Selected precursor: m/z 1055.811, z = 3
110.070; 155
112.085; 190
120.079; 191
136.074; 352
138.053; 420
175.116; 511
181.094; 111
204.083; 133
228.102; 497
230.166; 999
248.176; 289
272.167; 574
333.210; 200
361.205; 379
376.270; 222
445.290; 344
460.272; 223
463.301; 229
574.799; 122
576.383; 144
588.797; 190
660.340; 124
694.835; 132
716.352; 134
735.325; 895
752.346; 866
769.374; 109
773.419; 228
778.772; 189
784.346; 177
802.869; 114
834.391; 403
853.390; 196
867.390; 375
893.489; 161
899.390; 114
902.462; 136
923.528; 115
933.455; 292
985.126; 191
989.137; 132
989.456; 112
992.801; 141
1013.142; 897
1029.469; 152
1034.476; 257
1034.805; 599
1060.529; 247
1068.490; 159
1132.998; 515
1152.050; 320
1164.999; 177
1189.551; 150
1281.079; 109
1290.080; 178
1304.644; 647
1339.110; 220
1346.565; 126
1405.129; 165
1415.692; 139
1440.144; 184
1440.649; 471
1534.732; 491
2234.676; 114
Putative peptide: [TMT6plex]-MVC[Carbamidomethyl]DVVSRM[Oxidation]EDTEPFSAELLSAM[Oxidation]MR, 0.45 / [TMT6plex]-MVC[Carbamidomethyl]DVVSRM[Oxidation]EDTEPFSAELLSAMM[Oxidation]R, 0.40
Positional isomers that this scan does not fully resolve.
From protein: Guanine nucleotide-binding protein G(o) subunit alpha (Gnao1, P18872)
Peak labels (first sequence): 112.085 Imm-R-NH3, 120.079 Imm-F, 175.116 y1, 230.166 cleaved tag, 333.210 a1, 361.205 b1, 460.272 b2, 588.797 b8²⁺, 660.340 y6-CH4SO, 735.325 b4, 773.419 y7-CH4SO, 784.346 b11²⁺, 834.391 b5, 899.390 b13²⁺, 902.462 y8-CH4SO, 933.455 b6, 1034.476 p-CH4SO³⁺, 1034.805 p-CH4SO³⁺ 13C, 1060.529 y10-CH4SO, 1164.999 b18²⁺, 1304.644 y12-CH4SO, 1534.732 y14-CH4SO

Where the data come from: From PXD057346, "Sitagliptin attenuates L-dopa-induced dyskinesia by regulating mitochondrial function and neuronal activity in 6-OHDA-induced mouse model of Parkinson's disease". In terms of species, the sample is from Mus musculus. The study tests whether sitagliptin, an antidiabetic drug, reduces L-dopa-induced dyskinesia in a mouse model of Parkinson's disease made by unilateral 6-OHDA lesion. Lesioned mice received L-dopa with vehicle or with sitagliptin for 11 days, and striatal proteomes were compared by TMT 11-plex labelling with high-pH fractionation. The enzyme used for digestion was trypsin. Spectra were acquired by HCD fragmentation; the instrument was Orbitrap Exploris 240.